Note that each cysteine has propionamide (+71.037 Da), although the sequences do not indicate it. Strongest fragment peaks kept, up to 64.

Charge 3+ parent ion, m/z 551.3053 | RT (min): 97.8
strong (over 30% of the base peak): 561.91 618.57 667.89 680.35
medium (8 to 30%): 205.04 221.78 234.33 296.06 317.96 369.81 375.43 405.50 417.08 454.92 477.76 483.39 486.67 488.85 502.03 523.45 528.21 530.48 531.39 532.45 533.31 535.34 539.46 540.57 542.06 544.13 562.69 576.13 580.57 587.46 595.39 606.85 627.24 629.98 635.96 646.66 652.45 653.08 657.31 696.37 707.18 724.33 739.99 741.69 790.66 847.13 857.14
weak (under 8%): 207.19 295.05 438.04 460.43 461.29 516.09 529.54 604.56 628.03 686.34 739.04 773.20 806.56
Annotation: y5^2+ = 295.05; y6 = 686.34; y10^2+ = 561.91; y11^2+ = 618.57; y12^2+ = 667.89; y13^2+ = 724.33; b2 = 205.04; b3 = 317.96; b4 = 417.08; b6 = 627.24
Leading candidate: GFIVLPSDHPLIESK
ID confidence: confident, 99%
Also possible: n/a
Elemental formula: C77H122N18O22 | Monoisotopic mass: 1650.8981 Da | Share of listed intensity explained: 31% | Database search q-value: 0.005 | From protein: Electron transport complex protein RnfC (CPZ25_010660, A0A4P9C8F2) | Location: 224-238 | Species: Eubacterium maltosivorans | Neutral mass: 1650.894 Da

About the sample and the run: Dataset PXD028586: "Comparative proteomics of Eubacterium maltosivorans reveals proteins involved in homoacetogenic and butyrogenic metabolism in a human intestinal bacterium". The biological source of the sample is Eubacterium maltosivorans. Sample details: material: cells; time: late exponential phase. Protein cleavage by trypsin. MS instrument: LTQ Orbitrap | fragmentation: CID. Expect fragment mass errors of up to 0.5 m/z.